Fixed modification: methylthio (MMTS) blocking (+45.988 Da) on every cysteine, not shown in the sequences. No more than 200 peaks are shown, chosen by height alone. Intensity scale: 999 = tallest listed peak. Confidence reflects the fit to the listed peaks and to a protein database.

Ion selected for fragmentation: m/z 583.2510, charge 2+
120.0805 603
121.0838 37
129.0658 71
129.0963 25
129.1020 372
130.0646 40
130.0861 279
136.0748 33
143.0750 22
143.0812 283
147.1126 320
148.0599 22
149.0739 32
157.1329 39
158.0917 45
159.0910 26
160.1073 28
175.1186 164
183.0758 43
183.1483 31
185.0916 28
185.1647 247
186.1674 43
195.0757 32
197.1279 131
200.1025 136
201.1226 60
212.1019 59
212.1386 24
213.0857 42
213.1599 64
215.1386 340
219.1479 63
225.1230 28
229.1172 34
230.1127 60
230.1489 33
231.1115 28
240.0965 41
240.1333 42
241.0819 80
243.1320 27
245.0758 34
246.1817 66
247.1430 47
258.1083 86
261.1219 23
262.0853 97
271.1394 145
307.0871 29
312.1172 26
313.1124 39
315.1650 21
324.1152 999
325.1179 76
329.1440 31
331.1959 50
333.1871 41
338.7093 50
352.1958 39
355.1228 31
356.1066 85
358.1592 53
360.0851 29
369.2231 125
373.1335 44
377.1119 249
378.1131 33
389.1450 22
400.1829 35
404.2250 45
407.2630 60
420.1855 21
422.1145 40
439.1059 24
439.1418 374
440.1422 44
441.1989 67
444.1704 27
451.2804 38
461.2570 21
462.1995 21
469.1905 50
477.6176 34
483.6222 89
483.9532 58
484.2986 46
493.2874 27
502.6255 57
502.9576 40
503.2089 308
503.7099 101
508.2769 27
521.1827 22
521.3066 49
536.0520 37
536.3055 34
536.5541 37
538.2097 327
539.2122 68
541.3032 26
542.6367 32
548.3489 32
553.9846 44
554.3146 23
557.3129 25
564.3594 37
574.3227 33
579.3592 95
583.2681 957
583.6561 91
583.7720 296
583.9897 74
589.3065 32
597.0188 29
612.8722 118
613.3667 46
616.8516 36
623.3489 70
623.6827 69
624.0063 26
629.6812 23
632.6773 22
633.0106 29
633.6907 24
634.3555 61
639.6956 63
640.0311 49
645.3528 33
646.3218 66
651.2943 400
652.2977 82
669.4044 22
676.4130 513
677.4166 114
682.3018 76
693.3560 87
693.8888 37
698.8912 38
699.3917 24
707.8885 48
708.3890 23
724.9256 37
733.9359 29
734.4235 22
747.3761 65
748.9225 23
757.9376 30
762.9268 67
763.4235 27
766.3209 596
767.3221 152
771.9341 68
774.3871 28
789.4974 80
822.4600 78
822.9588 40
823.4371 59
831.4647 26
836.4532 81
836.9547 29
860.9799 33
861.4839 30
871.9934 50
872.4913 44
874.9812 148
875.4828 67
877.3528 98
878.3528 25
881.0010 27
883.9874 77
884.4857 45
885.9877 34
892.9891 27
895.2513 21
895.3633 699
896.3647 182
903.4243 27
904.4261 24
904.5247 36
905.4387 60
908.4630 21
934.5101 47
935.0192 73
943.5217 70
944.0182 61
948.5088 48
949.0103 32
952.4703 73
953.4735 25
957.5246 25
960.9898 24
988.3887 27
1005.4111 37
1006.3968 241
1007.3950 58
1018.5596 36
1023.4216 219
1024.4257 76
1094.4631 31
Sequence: AAQEDLVDCR
Probability correct: 99%
Not ruled out: -
Intensity explained: 35%
Bond coverage: 9 of 9
Protein: RCK N-terminal domain-containing protein (MARPO_0055s0072, A0A2R6WVD4)
Protein positions: 233-242
Protein's organism: Marchantia polymorpha
Measured neutral mass: 1164.487 Da
Annotated peaks: 143.0812 b(2) | 158.0917 y(1)-NH3 | 175.1186 y(1) | 271.1394 b(3) | 307.0871 y(2)-NH3 | 324.1152 y(2) | 325.1179 y(2) isotope | 329.1440 internal-AQE | 355.1228 internal-QED-H2O | 358.1592 internal-EDL | 373.1335 internal-QED | 400.1829 b(4) | 422.1145 y(3)-NH3 | 439.1418 y(3) | 440.1422 y(3) isotope | 444.1704 internal-AQED | 503.2089 y(8)-H2O²⁺ | 503.7099 y(8)-H2O²⁺ isotope | 521.1827 y(4)-NH3 | 538.2097 y(4) | 539.2122 y(4) isotope | 651.2943 y(5) | 652.2977 y(5) isotope | 766.3209 y(6) | 767.3221 y(6) isotope | 877.3528 y(7)-H2O | 878.3528 y(7)-H2O isotope | 895.3633 y(7) | 896.3647 y(7) isotope | 1005.4111 y(8)-H2O | 1006.3968 y(8)-NH3 | 1007.3950 y(8)-NH3 isotope | 1023.4216 y(8) | 1024.4257 y(8) isotope | 1094.4631 y(9)

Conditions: The biological material was derived from Marchantia polymorpha. Protein cleavage by trypsin. The instrument was Orbitrap Exploris 480, and the fragmentation method was HCD.